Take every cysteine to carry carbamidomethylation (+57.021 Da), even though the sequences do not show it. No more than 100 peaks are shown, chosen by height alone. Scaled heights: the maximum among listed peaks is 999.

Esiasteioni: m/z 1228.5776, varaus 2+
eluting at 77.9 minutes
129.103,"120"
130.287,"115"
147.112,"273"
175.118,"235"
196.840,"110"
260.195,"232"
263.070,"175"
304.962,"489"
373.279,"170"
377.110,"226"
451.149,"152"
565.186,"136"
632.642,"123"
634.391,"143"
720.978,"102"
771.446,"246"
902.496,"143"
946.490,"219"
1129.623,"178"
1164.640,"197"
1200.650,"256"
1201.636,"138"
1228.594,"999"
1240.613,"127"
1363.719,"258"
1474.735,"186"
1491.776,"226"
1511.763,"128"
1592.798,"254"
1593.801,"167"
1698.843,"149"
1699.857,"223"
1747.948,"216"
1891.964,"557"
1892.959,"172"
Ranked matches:
  STM[+15.9949]DNPTTTQYANLMHNFILK | 99%
Modified residues: oxidation on M3; Elemental formula: C106H166N28O35S2; Calculated mass: 2455.1512 Da; Precursor mass error: -4.3 ppm; Cleavages seen: 13 of 20; Precursor neutral mass: 2455.141 Da; Order not shown by the fragments: S1-D4, P6-T8, N13-L14, N17-F18
Fragment assignments:
1891.964 y16
147.112 y1
1363.719 y11
1200.650 y10
1592.798 y13
771.446 y6
260.195 y2
377.110 internal-M[+15.9949]DN
1491.776 y12
946.490 y16(2+)
1474.735 y12-NH3
1129.623 y9
263.070 internal-M[+15.9949]D
1892.959 y16 M+1
373.279 y3
1593.801 y13 M+1
451.149 b4
902.496 y7
634.391 y5
565.186 b5
129.103 y1-H2O

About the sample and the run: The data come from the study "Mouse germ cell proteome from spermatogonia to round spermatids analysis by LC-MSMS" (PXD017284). This one is from Mus musculus. Cleavage enzyme: trypsin. The mass spectrometer used was Q Exactive HF, with HCD as the fragmentation method.